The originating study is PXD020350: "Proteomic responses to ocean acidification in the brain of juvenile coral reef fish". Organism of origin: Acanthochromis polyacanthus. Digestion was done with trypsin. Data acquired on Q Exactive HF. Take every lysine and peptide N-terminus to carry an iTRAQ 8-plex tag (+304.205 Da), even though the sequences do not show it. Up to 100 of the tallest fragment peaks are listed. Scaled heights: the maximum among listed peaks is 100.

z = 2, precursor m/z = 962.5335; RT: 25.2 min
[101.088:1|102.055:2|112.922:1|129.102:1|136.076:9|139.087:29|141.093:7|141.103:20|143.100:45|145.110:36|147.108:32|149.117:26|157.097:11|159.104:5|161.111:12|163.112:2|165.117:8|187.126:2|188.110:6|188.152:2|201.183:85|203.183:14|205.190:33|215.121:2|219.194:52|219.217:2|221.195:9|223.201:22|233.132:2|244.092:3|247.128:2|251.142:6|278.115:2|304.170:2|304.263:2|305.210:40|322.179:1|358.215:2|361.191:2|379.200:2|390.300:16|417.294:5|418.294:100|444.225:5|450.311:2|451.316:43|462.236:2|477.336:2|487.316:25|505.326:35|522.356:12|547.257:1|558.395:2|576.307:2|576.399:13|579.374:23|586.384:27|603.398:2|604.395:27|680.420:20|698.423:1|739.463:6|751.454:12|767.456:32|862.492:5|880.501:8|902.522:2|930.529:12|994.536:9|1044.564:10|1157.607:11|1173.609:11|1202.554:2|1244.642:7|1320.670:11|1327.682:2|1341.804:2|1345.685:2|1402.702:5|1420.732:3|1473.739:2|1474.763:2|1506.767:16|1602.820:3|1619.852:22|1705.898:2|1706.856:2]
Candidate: ISVYYNEATGAK
Estimated confidence: 0.99
PTMs: only the fixed ones
Chemical formula: C73[13C]14H138N20[15N]2O26
Share of listed intensity explained: 51%
Bond coverage: 11 of 11
Protein: Tubulin/FtsZ GTPase domain-containing protein (A0A3Q1F900)
Position in protein: 47-58
Observed mass: 1923.052 Da
Residues the ladder does not order: none
Peaks accounted for:
mz,ion
451.32,y1
522.36,y2
579.37,y3
680.42,y4
751.45,y5
880.50,y6
994.54,y7
1157.61,y8
1320.67,y9
1506.77,y11
418.29,b1
505.33,b2
604.40,b3
767.46,b4
930.53,b5
1044.56,b6
1173.61,b7
1244.64,b8
1345.69,b9
1402.70,b10
1473.74,b11
862.49,y6-H2O
487.32,b2-H2O
586.38,b3-H2O
1327.68,b9-H2O
390.30,a1
477.34,a2
576.40,a3
739.46,a4
902.52,a5
244.09,internal-NE
102.06,imm E
136.08,imm Y
305.21,cleaved tag